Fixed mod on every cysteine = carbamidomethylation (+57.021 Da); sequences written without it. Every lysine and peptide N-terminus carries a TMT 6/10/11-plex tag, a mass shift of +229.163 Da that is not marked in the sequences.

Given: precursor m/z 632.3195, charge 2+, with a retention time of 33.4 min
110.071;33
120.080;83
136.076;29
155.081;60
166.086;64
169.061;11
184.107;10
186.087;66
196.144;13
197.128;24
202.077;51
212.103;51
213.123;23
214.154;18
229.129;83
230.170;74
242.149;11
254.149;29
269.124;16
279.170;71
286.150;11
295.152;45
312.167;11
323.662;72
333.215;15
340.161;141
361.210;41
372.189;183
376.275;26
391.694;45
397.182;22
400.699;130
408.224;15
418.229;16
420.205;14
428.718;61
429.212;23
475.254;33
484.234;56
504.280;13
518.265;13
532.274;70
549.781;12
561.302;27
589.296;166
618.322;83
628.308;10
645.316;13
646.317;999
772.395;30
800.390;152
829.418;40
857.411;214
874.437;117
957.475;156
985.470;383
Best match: MGGGGGPGGQIF
Chance of being right: 99%
Elemental formula: C52[13C]4H87N14[15N]O16S; Monoisotopic mass: 1262.6280 Da; Precursor error: -2.8 ppm; Intensity explained: 73%; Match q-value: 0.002; Observed mass: 1262.624 Da; Peptide ends: one end was not made by the enzyme; Order taken from the database: P7-G8
Interpreted peaks: imm. F 120.080, internal GP 155.081, y1 166.086, internal GQ 186.087, internal GGP 212.103, internal QI-CO 214.154, cleaved tag 230.170, internal QI 242.149, internal GGGP 269.124, y2 279.170, a1 333.215, internal PGGQ 340.161, b1 361.210, b2 418.229, b3 475.254, a4 504.280, b4 532.274, a5 561.302, b5 589.296, y6 618.322, b6-H2O 628.308, b6 646.317, a8 772.395, b8 800.390, a9 829.418, b9 857.411, a10 957.475, b10 985.470

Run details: Taxonomy: Chryseobacterium sp. P567. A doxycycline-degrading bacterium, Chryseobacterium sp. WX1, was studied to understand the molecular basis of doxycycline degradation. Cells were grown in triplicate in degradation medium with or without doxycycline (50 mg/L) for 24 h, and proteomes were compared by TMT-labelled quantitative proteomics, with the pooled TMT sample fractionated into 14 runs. Experimental condition: strain: WX1; material: cells; time: 24 h; medium: doxycycline degradation medium. The protease used was trypsin. For these measurements the instrument was Orbitrap Exploris 480 and fragmentation was done by HCD.